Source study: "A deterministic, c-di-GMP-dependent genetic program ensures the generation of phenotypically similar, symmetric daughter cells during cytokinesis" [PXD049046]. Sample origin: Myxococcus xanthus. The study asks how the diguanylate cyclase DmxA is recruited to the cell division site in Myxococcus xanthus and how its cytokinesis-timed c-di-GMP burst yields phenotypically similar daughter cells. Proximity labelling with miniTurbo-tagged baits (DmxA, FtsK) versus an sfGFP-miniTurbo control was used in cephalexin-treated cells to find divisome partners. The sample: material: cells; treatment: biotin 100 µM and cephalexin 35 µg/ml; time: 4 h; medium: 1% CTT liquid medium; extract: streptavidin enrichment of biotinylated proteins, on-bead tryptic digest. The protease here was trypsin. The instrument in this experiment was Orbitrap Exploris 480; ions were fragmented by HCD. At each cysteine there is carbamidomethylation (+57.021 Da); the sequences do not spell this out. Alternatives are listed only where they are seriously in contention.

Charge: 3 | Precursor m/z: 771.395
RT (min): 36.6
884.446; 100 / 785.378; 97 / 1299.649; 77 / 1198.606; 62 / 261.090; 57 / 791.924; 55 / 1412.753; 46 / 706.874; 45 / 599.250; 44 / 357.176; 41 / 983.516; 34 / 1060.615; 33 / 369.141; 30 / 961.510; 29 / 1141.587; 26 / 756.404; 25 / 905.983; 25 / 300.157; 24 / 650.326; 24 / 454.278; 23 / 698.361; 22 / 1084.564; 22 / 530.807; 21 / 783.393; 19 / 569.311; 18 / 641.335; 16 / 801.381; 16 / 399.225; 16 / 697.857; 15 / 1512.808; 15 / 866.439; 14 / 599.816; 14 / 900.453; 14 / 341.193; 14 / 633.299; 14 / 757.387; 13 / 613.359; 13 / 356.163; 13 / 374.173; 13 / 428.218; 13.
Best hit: EMLQDIAVLTGGTVVSEDLGHK
How sure: very high
Formula: C99H166N26O35S; Explained intensity: 80%; Bond coverage: 16 of 21; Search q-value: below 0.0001; Protein: Chaperonin GroEL 1 (groEL1, Q1D3Y5); Protein positions: 287-308; Taxon: Myxococcus xanthus; Measured neutral mass: 2311.163 Da
Marked peaks:
884.45	y8
785.38	y7
1299.65	y13
1198.61	y12
261.09	b2
791.92	y16(2+)
1412.75	y14
706.87	y14(2+)
599.25	b5-H2O
357.18	internal-LQD
983.52	y9
1141.59	y11
756.40	y15(2+)
905.98	y18(2+)
300.16	internal-DIA
650.33	y13(2+)
454.28	y4
698.36	y14-NH3(2+)
1084.56	y10
569.31	y5
801.38	b7
399.23	internal-DIAV
866.44	y8-H2O
900.45	b8
341.19	y3
356.16	b3-H2O
374.17	b3